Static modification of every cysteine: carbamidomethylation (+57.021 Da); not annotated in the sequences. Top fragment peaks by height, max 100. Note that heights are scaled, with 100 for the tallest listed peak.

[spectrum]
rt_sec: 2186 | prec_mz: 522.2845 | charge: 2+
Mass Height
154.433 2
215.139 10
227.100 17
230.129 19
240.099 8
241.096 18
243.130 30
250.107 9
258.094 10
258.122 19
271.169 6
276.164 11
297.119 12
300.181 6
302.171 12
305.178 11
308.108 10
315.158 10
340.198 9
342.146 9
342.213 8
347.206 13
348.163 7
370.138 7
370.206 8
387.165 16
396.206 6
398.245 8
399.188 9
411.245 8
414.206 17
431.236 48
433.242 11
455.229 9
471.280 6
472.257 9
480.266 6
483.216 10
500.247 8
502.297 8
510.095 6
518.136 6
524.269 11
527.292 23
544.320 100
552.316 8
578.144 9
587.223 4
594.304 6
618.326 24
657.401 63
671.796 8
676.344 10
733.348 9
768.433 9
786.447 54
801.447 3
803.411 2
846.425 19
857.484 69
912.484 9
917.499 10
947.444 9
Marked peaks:
230.129: a2
258.122: b2
370.206: IGQA internal
387.165: b3
414.206: y4-NH3
431.236: y4
472.257: a4
500.247: b4
527.292: y5-NH3
544.320: y5
657.401: y6
768.433: y7-H2O
786.447: y7
857.484: y8
Assignment: WAEIIGQAR 99%
Calculated monoisotopic mass: 1042.5560 Da | Mass error: -1.5 ppm | Share of listed intensity explained: 49% | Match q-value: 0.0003 | Order not shown by the fragments: G6-R9

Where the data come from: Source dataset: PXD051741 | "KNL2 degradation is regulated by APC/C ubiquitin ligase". The specimen is from Arabidopsis thaliana. Sample conditions: extract: IgG bead affinity purification, in-gel tryptic digest. Peptides were generated by digestion with trypsin. The instrument used was maXis.